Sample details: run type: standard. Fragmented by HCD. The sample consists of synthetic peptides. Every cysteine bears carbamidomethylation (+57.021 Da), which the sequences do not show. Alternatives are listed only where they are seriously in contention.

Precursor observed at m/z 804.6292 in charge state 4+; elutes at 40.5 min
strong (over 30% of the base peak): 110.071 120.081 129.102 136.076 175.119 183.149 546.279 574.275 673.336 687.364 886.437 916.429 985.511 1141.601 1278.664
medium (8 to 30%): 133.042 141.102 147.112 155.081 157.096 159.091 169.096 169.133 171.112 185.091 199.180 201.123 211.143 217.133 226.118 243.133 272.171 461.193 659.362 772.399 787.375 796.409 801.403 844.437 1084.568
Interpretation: SRCGIINDPSNSSFLECHGVVNVTAYYR
Estimated probability: 90%
Error: -1.5 ppm
Intensity explained: 77%
Measured neutral mass: 3214.488 Da
Order taken from the database: S1-G4, P9-C17, T24-Y27
Fragment assignments: {"y1": 175.119, "y5": 673.336, "y6": 772.399, "y7": 886.437, "y8": 985.511, "y9": 1084.568, "y10": 1141.601, "y11": 1278.664, "b4": 461.193, "b5": 574.275, "b6": 687.364, "b7": 801.403, "b8": 916.429, "a5": 546.279, "a6": 659.362, "int GV-CO": 129.102, "int GV": 157.096, "int GI": 171.112, "int PS": 185.091, "int VT": 201.123, "int LE": 243.133, "H immonium": 110.071, "F immonium": 120.081, "C(cam) immonium": 133.042, "Y immonium": 136.076}